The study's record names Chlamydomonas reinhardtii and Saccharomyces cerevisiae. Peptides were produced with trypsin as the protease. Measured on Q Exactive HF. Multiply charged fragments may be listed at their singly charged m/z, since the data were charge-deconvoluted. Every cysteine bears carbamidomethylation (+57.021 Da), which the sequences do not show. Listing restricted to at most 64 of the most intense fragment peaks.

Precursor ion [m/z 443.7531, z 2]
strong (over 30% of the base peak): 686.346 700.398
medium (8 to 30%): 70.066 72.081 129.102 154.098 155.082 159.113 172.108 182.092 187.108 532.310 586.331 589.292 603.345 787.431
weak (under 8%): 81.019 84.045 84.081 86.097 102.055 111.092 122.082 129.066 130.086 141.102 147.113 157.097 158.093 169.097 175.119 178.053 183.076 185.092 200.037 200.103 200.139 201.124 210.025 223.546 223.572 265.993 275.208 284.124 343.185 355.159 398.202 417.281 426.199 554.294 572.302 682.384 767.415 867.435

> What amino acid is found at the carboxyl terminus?
That is lysine (K).

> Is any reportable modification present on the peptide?
No, nothing to report.

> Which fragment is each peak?
y1 147.113 | y2 275.208 | y4 417.281 | y5 532.310 | y6 603.345 | y7 700.398 | y8 787.431 | b2 187.108 | y1-H2O 129.102 | y1-NH3 130.086 | y7-H2O 682.384 | b2-H2O 169.097 | a2 159.113 | internal SP-CO 157.097 | internal SP 185.092 | internal AK 200.139 | internal PAD 284.124 | internal PADA 355.159 | internal PADAA 426.199 | internal PADAAK 554.294 | immonium P 70.066 | immonium V 72.081 | immonium K-NH3 84.081

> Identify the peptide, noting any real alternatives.
VSPADAAKK (very high, 99%)

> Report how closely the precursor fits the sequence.
Expected m/z 443.7533; deviation -0.4 ppm.

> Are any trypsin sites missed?
1, on the C-terminal side of K8.

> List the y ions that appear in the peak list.
y1, y2, y4, y5, y6, y7 and y8.